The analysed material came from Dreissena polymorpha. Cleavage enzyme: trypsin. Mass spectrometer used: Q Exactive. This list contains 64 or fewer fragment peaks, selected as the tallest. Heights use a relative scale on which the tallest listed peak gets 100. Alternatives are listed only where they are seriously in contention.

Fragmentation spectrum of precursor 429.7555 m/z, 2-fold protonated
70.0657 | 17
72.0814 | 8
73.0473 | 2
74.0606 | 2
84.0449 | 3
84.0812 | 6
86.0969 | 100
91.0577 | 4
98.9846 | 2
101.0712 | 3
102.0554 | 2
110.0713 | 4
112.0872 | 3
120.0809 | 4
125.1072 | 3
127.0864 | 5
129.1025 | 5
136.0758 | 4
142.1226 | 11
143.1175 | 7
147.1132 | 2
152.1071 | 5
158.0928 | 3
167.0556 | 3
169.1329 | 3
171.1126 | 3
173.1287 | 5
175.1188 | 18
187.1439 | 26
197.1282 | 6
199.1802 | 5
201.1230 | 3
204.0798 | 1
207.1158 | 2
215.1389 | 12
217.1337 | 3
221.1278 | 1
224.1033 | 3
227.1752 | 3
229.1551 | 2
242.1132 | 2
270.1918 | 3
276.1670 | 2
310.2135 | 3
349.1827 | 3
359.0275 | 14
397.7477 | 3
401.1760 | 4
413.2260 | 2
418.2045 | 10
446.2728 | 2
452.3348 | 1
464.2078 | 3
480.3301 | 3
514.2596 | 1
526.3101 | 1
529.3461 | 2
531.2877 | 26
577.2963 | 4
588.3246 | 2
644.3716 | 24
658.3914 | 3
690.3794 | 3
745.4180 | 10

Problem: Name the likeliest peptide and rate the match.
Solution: LTILNER
Estimated confidence: almost certain

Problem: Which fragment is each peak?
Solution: imm. T 74.06, imm. E-H2O 84.04, imm. L/I 86.10, imm. E 102.06, imm. R-NH3 112.09, y1-NH3 158.09, y1 175.12, a2 187.14, b2-H2O 197.13, int IL-CO 199.18, b2 215.14, int IL 227.18, b3-H2O 310.21, y3-NH3 401.18, y3 418.20, y4-NH3 514.26, y4 531.29, y5 644.37, y6 745.42

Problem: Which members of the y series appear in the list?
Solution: y1, y3, y4, y5 and y6.

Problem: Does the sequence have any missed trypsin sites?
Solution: No.